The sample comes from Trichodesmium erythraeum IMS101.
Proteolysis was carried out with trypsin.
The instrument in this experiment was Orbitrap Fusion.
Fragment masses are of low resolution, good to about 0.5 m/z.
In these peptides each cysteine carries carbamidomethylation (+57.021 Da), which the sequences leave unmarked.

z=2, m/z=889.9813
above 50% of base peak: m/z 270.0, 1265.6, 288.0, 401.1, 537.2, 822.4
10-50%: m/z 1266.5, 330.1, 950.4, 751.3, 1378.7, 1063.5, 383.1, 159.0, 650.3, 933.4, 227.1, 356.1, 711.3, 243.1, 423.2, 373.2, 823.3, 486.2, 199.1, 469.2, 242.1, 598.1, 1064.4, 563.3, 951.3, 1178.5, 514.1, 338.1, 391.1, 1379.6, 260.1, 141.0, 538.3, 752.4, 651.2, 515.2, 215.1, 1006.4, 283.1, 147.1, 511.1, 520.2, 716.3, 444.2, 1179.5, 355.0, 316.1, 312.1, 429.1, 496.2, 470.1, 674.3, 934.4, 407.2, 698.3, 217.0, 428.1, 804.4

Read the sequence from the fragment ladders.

Neutral mass 1777.948 Da (precursor m/z 889.9813, 2+).

Here is the y series, read from the C-terminus and starting from water plus a proton (19.018):
y1 147.1: +128.1 = K/Q
y2 260.1: +113.0 = L/I
y3 423.2: +163.1 = Y
y4 537.2: +114.0 = N
y5 650.3: +113.1 = L/I
y6 751.3: +101.0 = T
y7 822.4: +71.1 = A
y8 950.4: +128.0 = K/Q
y9 1063.5: +113.1 = L/I
y10 1178.5: +115.0 = D
y11 1265.6: +87.1 = S
y12 1378.7: +113.1 = L/I
Step from the final y ion to the whole peptide (MH+): 400.3 = a gap of unknown composition

b ladder from the N-terminus, baseline proton = 1.007:
b2 159.0: +158.0 = a gap that could be A + S, or G + T
b3 288.0: +129.0 = E
b4 401.1: +113.1 = L/I
b5 514.1: +113.0 = L/I
b7 716.3: +202.2 = a gap that could be A + M, or D + S, or T + T

Putting the steps together: [158.0]ELLSDL(K/Q)ATLNYL(K/Q). This is not a full sequence. L = Leu or Ile.

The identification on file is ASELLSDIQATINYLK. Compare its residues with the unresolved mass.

158.0 Da is AS, whose residues add up to 158.069.
Peptide mass: 1777.946 Da (calculated).

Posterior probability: 99%
What each peak is: 147.1 y1 | 260.1 y2 | 423.2 y3 | 537.2 y4 | 650.3 y5 | 751.3 y6 | 822.4 y7 | 950.4 y8 | 1063.5 y9 | 1178.5 y10 | 1265.6 y11 | 1378.7 y12 | 159.0 b2 | 288.0 b3 | 401.1 b4 | 514.1 b5 | 716.3 b7 | 242.1 y2-H2O | 243.1 y2-NH3 | 520.2 y4-NH3 | 804.4 y7-H2O | 141.0 b2-H2O | 270.0 b3-H2O | 383.1 b4-H2O | 496.2 b5-H2O | 698.3 b7-H2O | 373.2 a4 | 486.2 a5 | 538.3 y4 isotope | 651.2 y5 isotope | 752.4 y6 isotope | 823.3 y7 isotope | 951.3 y8 isotope | 1064.4 y9 isotope | 1179.5 y10 isotope | 1266.5 y11 isotope | 1379.6 y12 isotope